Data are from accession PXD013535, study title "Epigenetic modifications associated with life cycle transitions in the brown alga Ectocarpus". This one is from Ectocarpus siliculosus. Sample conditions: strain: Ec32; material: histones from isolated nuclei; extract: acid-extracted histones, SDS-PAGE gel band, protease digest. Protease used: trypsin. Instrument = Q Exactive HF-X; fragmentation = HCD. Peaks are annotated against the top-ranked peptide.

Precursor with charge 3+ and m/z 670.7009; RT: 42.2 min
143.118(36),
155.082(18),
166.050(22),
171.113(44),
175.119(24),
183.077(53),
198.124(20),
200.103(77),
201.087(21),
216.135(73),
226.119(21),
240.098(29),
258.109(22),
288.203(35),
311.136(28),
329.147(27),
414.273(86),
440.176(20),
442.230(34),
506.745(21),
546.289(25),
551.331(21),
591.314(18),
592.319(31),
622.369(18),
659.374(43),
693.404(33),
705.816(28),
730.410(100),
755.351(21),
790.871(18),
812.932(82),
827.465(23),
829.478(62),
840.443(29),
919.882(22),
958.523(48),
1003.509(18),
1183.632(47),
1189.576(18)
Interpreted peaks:
| m/z | ion |
|---|---|
| 175.119 | y1 |
| 288.203 | y2 |
| 546.289 | y4 |
| 659.374 | y5 |
| 730.410 | y6 |
| 829.478 | y7 |
| 958.523 | y8 |
| 1183.632 | y10 |
| 592.319 | y10++ |
| 812.932 | y14++ |
| 171.113 | b2 |
| 827.465 | b8 |
| 591.314 | b11++ |
| 143.118 | a2 |
| 198.124 | PQ-CO internal |
| 216.135 | SK internal |
| 226.119 | PQ internal |
| 240.098 | QE-H2O internal |
| 258.109 | QE internal |
| 442.230 | PTKD internal |
Matches:
* VASKPTKDPQEVALEEIR - 99%
Modified residues: none
Elemental formula: C87H148N24O30
Theoretical neutral mass: 2009.0793 Da
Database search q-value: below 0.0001
Order not shown by the fragments: V1-A2, S3-K4, P5-D8, P9-Q10